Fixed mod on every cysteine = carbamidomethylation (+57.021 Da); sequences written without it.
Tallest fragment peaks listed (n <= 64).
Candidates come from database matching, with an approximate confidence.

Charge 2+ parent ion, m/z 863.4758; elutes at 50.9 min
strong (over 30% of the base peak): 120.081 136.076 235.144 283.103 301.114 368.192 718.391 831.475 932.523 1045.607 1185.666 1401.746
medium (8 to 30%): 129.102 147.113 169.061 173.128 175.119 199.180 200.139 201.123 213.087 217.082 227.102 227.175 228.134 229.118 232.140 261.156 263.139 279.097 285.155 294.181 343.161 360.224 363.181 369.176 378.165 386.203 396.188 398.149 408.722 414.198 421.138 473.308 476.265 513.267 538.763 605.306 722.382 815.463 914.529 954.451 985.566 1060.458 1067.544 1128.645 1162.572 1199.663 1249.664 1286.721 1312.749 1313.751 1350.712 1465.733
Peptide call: EGNILDVAVNLDIVNK
Confidence: high
Share of listed intensity explained: 28% | Bonds covered: 10 of 15 | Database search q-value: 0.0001 | Protein: Protein RecA (recA, A3DEA3) | Residues: 269-284 | Measured neutral mass: 1724.937 Da
Marked peaks: 147.113: y1, 261.156: y2, 360.224: y3, 473.308: y4, 815.463: y7, 914.529: y8, 985.566: y9, 1199.663: y11, 1312.749: y12, 301.114: b3, 414.198: b4, 129.102: y1-H2O, 169.061: b2-H2O, 283.103: b3-H2O, 396.188: b4-H2O, 386.203: a4, 285.155: internal GNI, 343.161: internal NLD, 1313.751: y12 isotope
Probably co-isolated: VYDTGM(ox)ITILEIMGR, 2+, precursor 864.44. Ions: 175.119: y1, 232.140: y2, 263.139: b2, 363.181: y3, 378.165: b3, 476.265: y4, 605.306: y5, 718.391: y6, 831.475: y7, 932.523: y8, 1045.607: y9, 1249.664: y11, 1350.712: y12, 1465.733: y13

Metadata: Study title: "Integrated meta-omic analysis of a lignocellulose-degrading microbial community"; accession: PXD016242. Protein cleavage by trypsin. MS2 spectra: HCD, acquired on Q Exactive.